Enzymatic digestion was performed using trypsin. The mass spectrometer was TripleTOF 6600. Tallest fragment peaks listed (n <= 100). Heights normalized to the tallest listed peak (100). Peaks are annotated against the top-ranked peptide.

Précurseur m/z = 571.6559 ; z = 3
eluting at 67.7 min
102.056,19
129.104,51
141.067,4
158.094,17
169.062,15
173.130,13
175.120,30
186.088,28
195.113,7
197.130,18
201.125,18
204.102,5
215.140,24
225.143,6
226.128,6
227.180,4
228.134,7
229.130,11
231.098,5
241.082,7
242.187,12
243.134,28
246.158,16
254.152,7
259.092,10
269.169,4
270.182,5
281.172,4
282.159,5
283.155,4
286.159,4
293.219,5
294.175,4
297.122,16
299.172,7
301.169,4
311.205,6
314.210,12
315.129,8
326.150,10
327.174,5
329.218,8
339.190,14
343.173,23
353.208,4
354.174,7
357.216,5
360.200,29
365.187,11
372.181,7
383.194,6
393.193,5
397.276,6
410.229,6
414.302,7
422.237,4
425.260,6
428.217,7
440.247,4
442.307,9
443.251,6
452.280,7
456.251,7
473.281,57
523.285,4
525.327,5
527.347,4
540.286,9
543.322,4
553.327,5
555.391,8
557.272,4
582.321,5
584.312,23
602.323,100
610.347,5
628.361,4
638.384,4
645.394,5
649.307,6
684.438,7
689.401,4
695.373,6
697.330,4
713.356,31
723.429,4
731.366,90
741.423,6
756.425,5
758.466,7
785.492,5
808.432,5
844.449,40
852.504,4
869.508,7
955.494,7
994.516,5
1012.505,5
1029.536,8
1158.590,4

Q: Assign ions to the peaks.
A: 175.12: y_1 +R; 246.16: y_2 +A; 360.20: y_3 +N; 473.28: y_4 +L; 602.32: y_5 +E; 731.37: y_6 +E; 844.45: y_7 +L; 1029.54: y_9 +GQ; 1158.59: y_10 +E; 242.19: b_2 +LK; 329.22: b_3 +S; 442.31: b_4 +L; 555.39: b_5 +L; 684.44: b_6 +E; 869.51: b_8 +GQ; 158.09: y_1-NH3; 229.13: y_2-NH3; 343.17: y_3-NH3; 456.25: y_4-NH3; 584.31: y_5-H2O; 713.36: y_6-H2O; 955.49: y_8-NH3; 1012.51: y_9-NH3; 311.21: b_3-H2O; 723.43: b_7-H2O; 173.13: internal SL-CO; 186.09: internal GQ; 201.13: internal SL; 215.14: internal LE-CO; 228.13: internal LN; 231.10: internal EE-CO; 241.08: internal EE-H2O; 243.13: internal LE; 259.09: internal EE; 297.12: internal EGQ-H2O; 299.17: internal GQL; 314.21: internal SLL; 315.13: internal EGQ; 372.18: internal LEE; 428.22: internal LEGQ; 443.25: internal SLLE; 102.06: imm E

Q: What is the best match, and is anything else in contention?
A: LKSLLEGQLEELNAR (firm, 99%)